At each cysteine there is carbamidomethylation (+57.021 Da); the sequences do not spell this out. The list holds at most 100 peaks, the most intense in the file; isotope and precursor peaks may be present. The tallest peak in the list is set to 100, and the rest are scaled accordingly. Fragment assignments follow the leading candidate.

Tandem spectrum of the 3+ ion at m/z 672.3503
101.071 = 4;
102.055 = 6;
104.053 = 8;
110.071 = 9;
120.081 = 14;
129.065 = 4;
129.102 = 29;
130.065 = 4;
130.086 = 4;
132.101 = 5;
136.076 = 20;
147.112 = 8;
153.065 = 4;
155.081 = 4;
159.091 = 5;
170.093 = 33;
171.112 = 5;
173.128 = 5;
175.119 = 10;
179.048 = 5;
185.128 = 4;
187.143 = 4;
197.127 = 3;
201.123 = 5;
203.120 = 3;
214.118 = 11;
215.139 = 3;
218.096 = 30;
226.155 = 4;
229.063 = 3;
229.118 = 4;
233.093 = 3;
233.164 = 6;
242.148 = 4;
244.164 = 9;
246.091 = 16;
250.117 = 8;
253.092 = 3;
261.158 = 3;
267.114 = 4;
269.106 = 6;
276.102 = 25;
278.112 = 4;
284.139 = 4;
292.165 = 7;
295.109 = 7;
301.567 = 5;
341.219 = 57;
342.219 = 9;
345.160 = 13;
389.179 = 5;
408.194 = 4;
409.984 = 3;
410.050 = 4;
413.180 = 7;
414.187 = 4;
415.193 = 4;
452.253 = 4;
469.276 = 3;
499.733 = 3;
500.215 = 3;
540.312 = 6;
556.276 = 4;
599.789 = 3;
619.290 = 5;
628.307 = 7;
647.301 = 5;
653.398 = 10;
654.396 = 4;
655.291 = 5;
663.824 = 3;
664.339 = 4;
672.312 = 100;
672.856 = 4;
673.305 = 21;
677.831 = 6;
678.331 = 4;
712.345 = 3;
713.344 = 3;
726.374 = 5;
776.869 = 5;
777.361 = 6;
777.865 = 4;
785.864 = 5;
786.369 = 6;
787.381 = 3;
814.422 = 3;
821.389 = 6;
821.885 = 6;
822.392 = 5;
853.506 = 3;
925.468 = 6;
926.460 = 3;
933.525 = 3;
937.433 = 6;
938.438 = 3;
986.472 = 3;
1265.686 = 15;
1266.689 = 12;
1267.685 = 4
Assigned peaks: 147.112 y1; 244.164 y2; 341.219 y3; 171.112 y3^2+; 469.276 y4; 540.312 y5; 653.398 y6; 853.506 y8; 1265.686 y11; 246.091 b2; 345.160 b3; 129.102 y1-H2O; 130.086 y1-NH3; 226.155 y2-H2O; 452.253 y4-NH3; 229.063 b2-NH3; 926.460 b16-NH3^2+; 218.096 a2; 413.180 int(PWE); 500.215 int(PWES); 101.071 imm. Q; 102.055 imm. E; 104.053 imm. M; 136.076 imm. Y; 159.091 imm. W; 342.219 y3 isotope; 414.187 int(PWE) isotope; 654.396 y6 isotope; 1266.689 y11 isotope; 1267.685 y11 2nd isotope
Suggested sequence: NMVNYKPWESLIAQPPK, almost certain, 99%
Calculated monoisotopic mass: 2014.0346 Da | Bonds covered: 10 of 16 | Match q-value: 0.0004 | From protein: NADH dehydrogenase [ubiquinone] 1 alpha subcomplex subunit 5 (DPMN_179215, A0A9D4EGQ4) | Neutral mass: 2014.029 Da | Stretches of unproven order: N1-M2, N4-K6, P7-E9, S10-L11

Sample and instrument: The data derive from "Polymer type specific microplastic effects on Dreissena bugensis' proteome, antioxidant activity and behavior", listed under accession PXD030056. Source species: Dreissena rostriformis bugensis. The digesting enzyme was trypsin. Data acquired on Q Exactive HF-X.